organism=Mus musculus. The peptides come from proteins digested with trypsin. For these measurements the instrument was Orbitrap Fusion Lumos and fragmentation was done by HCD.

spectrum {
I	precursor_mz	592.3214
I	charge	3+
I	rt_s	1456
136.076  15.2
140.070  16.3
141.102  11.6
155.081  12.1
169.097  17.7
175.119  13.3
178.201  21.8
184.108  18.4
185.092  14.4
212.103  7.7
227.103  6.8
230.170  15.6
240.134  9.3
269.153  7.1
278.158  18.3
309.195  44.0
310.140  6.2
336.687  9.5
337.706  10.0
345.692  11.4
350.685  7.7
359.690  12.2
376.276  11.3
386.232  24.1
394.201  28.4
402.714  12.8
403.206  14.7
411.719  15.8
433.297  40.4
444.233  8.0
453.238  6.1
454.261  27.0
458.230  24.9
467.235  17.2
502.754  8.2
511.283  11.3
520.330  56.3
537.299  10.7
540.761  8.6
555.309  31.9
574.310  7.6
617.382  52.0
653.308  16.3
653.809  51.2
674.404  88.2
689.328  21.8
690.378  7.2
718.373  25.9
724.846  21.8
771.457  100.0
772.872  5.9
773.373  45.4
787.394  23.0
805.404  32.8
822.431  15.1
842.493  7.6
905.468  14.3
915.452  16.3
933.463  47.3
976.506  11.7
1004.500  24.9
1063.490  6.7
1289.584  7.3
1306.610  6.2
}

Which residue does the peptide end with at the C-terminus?
The residue is lysine (K).

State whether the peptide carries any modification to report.
Yes; a TMT 6/10/11-plex tag on the N-terminus and a TMT 6/10/11-plex tag on K13.

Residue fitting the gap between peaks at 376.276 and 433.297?
With a residue mass of 57.021, glycine (G) matches the gap of 57.021.

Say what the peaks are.
136.076 = imm. Y | 141.102 = internal AP-CO | 155.081 = internal PG | 169.097 = internal AP | 185.092 = internal PS | 230.170 = tag ion | 269.153 = b3-H2O²⁺ | 278.158 = b3²⁺ | 309.195 = y4²⁺ | 337.706 = y5²⁺ | 350.685 = b4-H2O²⁺ | 359.690 = b4²⁺ | 376.276 = y1 | 386.232 = y6²⁺ | 394.201 = b5-H2O²⁺ | 403.206 = b5²⁺ | 433.297 = y2 | 454.261 = b2 | 458.230 = b6-H2O²⁺ | 467.235 = b6²⁺ | 502.754 = b7²⁺ | 520.330 = y3 | 537.299 = b3-H2O | 555.309 = b3 | 617.382 = y4 | 674.404 = y5 | 690.378 = a4 | 718.373 = b4 | 771.457 = y6 | 787.394 = b5-H2O | 805.404 = b5 | 842.493 = y7 | 905.468 = a6 | 915.452 = b6-H2O | 933.463 = b6 | 976.506 = a7 | 1004.500 = b7

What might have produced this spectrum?
- [TMT6plex]-SHTYSQAPGPSGK[TMT6plex]	near certain, 99%

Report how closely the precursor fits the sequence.
By calculation the m/z is 592.3211, which means an error of +0.5 ppm.

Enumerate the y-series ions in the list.
y1, y2, y3, y4, y5, y6 and y7.

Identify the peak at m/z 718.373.
What appears at m/z 718.373 is b4, namely the first 4 residues (SHTY), charge 1+.